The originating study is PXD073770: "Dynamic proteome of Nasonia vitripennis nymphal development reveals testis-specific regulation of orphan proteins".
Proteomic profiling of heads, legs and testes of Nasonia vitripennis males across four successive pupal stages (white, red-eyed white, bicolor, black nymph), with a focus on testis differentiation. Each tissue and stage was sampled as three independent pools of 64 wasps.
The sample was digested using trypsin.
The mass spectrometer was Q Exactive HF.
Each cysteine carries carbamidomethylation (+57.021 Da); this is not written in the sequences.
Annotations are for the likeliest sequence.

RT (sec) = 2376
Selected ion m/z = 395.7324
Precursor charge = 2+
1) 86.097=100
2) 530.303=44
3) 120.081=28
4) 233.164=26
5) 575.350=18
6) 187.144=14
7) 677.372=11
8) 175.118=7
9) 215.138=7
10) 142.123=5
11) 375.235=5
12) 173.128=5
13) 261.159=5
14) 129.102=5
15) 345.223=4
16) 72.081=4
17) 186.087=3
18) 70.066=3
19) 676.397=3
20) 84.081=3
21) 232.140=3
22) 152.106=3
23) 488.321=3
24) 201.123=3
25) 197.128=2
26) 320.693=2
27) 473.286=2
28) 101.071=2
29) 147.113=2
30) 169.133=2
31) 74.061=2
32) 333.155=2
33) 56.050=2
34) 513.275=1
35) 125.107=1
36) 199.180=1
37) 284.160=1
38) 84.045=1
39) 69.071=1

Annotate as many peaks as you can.
84.045 is Imm-Q-NH3, 86.097 is Imm-L/I, 101.071 is Imm-Q, 120.081 is Imm-F, 175.118 is y_1, 186.087 is int GQ, 232.140 is y_2, 233.164 is a_2, 261.159 is b_2, 333.155 is int FGQ, 345.223 is y_3, 473.286 is y_4, 513.275 is y_5-NH3, 530.303 is y_5, 677.372 is y_6

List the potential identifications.
IFGQIGR
Probability correct: 99%
Other contenders: none
Probably co-isolated: LTSLSLR (2+, m/z 395.24): 215.138 is b_2, 375.235 is y_3, 488.321 is y_4, 575.350 is y_5, 676.397 is y_6